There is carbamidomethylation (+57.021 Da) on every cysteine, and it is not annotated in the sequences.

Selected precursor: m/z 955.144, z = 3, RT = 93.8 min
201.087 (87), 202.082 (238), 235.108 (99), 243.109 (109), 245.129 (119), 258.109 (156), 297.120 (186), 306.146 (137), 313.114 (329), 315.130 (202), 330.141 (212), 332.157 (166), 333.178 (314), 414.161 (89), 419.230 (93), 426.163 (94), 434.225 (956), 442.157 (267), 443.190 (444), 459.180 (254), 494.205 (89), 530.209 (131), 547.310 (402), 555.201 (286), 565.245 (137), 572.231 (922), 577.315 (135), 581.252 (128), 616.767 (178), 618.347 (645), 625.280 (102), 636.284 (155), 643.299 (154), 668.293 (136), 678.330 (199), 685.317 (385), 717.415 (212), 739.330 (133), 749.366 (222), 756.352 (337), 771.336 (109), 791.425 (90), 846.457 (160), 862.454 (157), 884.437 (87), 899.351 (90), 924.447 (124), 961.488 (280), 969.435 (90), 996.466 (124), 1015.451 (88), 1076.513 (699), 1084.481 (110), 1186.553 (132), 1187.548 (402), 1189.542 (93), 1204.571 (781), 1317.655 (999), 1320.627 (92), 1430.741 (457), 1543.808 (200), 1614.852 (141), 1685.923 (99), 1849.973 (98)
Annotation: {"201.087": "b2", "202.082": "SN internal", "235.108": "YA internal", "243.109": "NQ internal", "258.109": "QE internal", "297.120": "b3-H2O", "306.146": "YAA internal", "315.130": "b3", "330.141": "SNQ internal", "333.178": "y3", "419.230": "YAAL internal", "426.163": "b4-NH3", "434.225": "y4", "443.190": "b4", "494.205": "ACVY internal", "547.310": "y5", "555.201": "b5-NH3", "572.231": "b5", "618.347": "y6", "668.293": "b6-NH3", "685.317": "b6", "717.415": "y7", "739.330": "b7-NH3", "756.352": "b7", "846.457": "y8", "899.351": "b8-NH3", "961.488": "y9", "1015.451": "b9", "1076.513": "y10", "1186.553": "y11-H2O", "1187.548": "y11-NH3", "1204.571": "y11", "1317.655": "y12", "1430.741": "y13", "1614.852": "y15"}
Match: [Acetyl]-ASNQELACVYAALILQDDEVAITGEK
Posterior probability: 0.99
Other possibilities: none in contention
Mods: acetylation on the N-terminus | Elemental formula: C123H199N31O45S | Theoretical neutral mass: 2862.3957 Da | Intensity explained: 72% | Bonds covered: 19 of 25 | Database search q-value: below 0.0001

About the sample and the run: Proteins were digested with trypsin. Peptide fragmentation: HCD.